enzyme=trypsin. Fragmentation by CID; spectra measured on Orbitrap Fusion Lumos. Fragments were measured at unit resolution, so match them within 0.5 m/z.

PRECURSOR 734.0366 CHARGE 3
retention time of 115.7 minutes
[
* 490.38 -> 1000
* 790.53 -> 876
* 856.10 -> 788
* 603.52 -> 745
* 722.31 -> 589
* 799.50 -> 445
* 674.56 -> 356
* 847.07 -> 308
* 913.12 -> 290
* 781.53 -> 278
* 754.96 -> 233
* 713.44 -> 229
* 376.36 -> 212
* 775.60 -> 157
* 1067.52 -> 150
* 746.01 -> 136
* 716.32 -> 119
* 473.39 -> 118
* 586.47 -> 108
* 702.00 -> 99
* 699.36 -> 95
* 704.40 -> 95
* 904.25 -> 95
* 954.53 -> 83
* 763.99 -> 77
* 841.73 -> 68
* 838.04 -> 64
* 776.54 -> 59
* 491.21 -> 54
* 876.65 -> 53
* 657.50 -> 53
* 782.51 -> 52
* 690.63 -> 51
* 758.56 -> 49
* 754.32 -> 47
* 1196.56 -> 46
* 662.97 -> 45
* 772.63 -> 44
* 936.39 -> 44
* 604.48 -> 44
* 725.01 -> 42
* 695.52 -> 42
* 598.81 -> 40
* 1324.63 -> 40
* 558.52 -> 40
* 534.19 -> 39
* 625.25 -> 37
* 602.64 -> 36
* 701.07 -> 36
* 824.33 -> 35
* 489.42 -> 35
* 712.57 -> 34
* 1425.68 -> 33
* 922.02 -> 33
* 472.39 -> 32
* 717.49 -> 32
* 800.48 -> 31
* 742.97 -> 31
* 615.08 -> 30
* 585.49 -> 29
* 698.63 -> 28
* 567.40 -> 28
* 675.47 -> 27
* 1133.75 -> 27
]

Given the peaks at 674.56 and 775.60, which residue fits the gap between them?
The gap is 101.04, which matches threonine (T), residue mass 101.05.

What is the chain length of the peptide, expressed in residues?
Residues: 18.

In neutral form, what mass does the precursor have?
It comes to 2199.088 Da, via (m/z − 1.00728) × 3.

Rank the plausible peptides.
DHDDAAESLIEQTTALNK(tmt) (prob. 99%)

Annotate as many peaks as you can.
y1 (376.36); y2-H2O (472.39); y2-NH3 (473.39); y2 (490.38); y2 isotope (491.21); y8(2+) (567.40); y3-H2O (585.49); y3-NH3 (586.47); b11(2+) (598.81); y3 (603.52); y3 isotope (604.48); b6 (625.25); y4-NH3 (657.50); b12(2+) (662.97); y4 (674.56); y4 isotope (675.47); b13-H2O(2+) (704.40); b13(2+) (713.44); b7 (754.32); b14-H2O(2+) (754.96); y5-NH3 (758.56); b14(2+) (763.99); y5 (775.60); y5 isotope (776.54); b15-H2O(2+) (790.53); b15(2+) (799.50); b16-H2O(2+) (847.07); b16(2+) (856.10); y6 (876.65); b17-H2O(2+) (904.25); b17(2+) (913.12); b9 (954.53); b10 (1067.52); y8 (1133.75); b11 (1196.56); b12 (1324.63); b13 (1425.68)

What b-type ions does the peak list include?
b6, b7, b9, b10, b11, b12, b13, b14, b15, b16 and b17.